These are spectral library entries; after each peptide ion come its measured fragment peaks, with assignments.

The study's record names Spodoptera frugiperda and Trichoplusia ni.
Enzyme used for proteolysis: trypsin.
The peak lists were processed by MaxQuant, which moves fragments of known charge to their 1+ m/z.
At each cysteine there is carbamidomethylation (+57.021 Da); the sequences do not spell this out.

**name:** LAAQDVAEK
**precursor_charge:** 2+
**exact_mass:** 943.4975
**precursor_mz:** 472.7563
110.072 43
115.087 13
120.081 9
129.102 45 [y1-H2O]
130.086 19 [y1-NH3]
136.076 18
147.113 36 [y1]
157.134 100 [a2]
158.092 11
175.119 41
185.129 72 [b2]
200.103 17 [internal AQ]
201.087 10 [internal AE]
244.093 11 [internal QD]
258.145 16 [y2-H2O]
262.139 9
267.116 10
276.155 16 [y2]
286.140 11 [internal DVA]
288.203 16
303.176 8
315.130 29 [internal AQD]
347.193 42 [y3]
386.165 13 [internal AAQD]
397.171 9
412.161 8
414.200 9 [internal AQDV]
446.261 24 [y4]
485.236 8
531.286 9
561.288 30 [y5]
658.315 10
671.335 10 [y6-H2O]
672.320 18 [y6-NH3]
689.346 14 [y6]
760.383 54 [y7]
831.420 36 [y8]
862.528 16
879.554 52
945.510 32
Confidence: 99%

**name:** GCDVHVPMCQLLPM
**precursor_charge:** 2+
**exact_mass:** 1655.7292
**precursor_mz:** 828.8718
110.071 10 [imm(H)]
120.081 6
129.102 5
133.043 7 [imm(C(cam))]
175.119 3
183.113 4
185.092 3
199.180 3
200.139 54
228.134 49
237.134 4 [internal VH]
247.111 100 [y2]
261.156 6
282.181 7
289.095 7 [internal CQ]
323.207 4
324.189 4
341.218 31
360.195 3 [y3]
471.254 4
489.267 4
499.253 6
517.188 6 [internal PMCQ]
541.216 6 [a5]
569.212 21 [b5]
612.337 4
618.311 3
630.271 6 [internal PMCQL]
640.285 15 [a6]
668.280 44 [b6]
705.341 12
736.342 4
818.424 7
896.372 9 [b8]
1056.400 4 [b9]
1085.397 3
1132.582 4
1184.462 9 [b10]
1219.616 5
1316.668 39
Confidence: 99%

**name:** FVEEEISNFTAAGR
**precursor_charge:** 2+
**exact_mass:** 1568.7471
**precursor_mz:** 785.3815
110.072 23
120.081 100 [imm(F)]
166.053 25
175.119 21 [y1]
219.149 100 [a2]
229.118 9 [internal VE]
232.141 12 [y2]
241.082 22 [internal EE-H2O]
247.144 41 [b2]
249.124 7 [internal FT]
259.092 24 [internal EE]
303.177 13 [y3]
313.122 15
370.125 12 [internal EEE-H2O]
374.215 12 [y4]
376.187 12 [b3]
388.135 16 [internal EEE]
475.264 17 [y5]
508.289 8
622.329 14 [y6]
626.399 11
736.375 18 [y7]
757.439 8
795.364 8
820.395 18
823.406 71 [y8]
932.523 8
936.490 38 [y9]
943.544 8
957.454 20
1003.562 11
1042.543 15
1065.533 25 [y10]
1067.553 7
1070.538 19
1071.558 11
1167.592 9
1194.577 24 [y11]
1305.605 10 [y12-H2O]
1323.619 33 [y12]
Confidence: 99%

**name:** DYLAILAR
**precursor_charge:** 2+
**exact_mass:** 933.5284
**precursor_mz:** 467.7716
110.071 11
120.081 36
129.102 8
130.086 5
136.076 30 [imm(Y)]
147.113 7
157.133 7 [internal LA-CO]
158.092 5 [y1-NH3]
175.119 27 [y1]
177.101 3
185.128 10 [internal LA]
187.144 4
191.081 4
197.128 7
199.180 5 [internal IL-CO]
201.123 3
205.097 6
206.081 3
215.139 3
217.133 5
226.118 4
227.175 4 [internal IL]
229.131 6 [y2-NH3]
233.092 5
246.156 6 [y2]
251.102 100 [a2]
279.097 31 [b2]
298.212 7 [internal LAI]
299.139 5
342.214 8 [y3-NH3]
359.240 11 [y3]
392.181 6 [b3]
472.324 23 [y4]
537.290 6
543.361 55 [y5]
652.315 3
656.446 38 [y6]
662.400 3
690.393 4
837.461 5
Confidence: 99%